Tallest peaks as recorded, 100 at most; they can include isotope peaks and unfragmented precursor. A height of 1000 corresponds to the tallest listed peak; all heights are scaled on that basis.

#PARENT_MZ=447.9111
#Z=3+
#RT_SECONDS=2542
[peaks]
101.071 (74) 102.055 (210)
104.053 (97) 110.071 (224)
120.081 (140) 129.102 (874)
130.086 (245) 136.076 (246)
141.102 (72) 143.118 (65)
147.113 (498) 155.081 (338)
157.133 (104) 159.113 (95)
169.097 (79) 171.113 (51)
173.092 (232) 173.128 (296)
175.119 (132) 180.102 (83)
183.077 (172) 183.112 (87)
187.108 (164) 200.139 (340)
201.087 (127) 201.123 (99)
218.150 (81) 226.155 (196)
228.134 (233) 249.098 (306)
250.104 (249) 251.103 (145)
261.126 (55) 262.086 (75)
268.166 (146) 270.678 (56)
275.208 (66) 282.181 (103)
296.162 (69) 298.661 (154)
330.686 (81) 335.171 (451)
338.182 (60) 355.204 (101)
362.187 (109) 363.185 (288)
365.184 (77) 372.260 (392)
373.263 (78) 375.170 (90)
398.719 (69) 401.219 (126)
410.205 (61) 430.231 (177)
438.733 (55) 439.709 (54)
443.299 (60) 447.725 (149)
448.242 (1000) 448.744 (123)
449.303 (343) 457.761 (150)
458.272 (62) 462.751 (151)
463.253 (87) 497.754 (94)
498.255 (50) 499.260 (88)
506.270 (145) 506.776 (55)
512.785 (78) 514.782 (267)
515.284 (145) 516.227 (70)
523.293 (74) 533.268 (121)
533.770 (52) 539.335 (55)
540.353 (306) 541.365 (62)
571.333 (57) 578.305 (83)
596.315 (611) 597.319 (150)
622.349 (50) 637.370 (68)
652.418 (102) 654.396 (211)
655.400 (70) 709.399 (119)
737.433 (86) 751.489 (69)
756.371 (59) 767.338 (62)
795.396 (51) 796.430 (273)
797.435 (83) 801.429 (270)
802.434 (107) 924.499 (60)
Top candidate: EAINIM[Oxidation]NPAPKK [99%]
Mods: oxidation on M6
Matched intensity: 34%
Backbone bonds with an ion: 10 of 11
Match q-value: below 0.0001
Precursor neutral mass: 1340.711 Da
Peak annotations: 147.11 (y1), 275.21 (y2), 372.26 (y3), 443.30 (y4), 540.35 (y5), 270.68 (y5++), 654.40 (y6), 801.43 (y7), 401.22 (y7++), 457.76 (y8++), 514.78 (y9++), 201.09 (b2), 129.10 (y1-H2O), 130.09 (y1-NH3), 637.37 (y6-NH3), 737.43 (y7-CH4SO), 506.27 (y9-NH3++), 183.08 (b2-H2O), 296.16 (b3-H2O), 410.21 (b4-H2O), 523.29 (b5-H2O), 102.06 (a1), 173.09 (a2), 375.17 (internal NIM[Oxidation]), 104.05 (imm(M)), 373.26 (y3 13C), 506.78 (y9-NH3++ 13C), 515.28 (y9++ 13C), 655.40 (y6 13C), 802.43 (y7 13C)

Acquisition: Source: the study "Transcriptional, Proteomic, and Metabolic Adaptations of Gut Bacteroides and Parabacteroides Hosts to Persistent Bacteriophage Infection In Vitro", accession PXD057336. Digested with trypsin. Mass spectrometer Orbitrap Exploris 480, fragmentation HCD.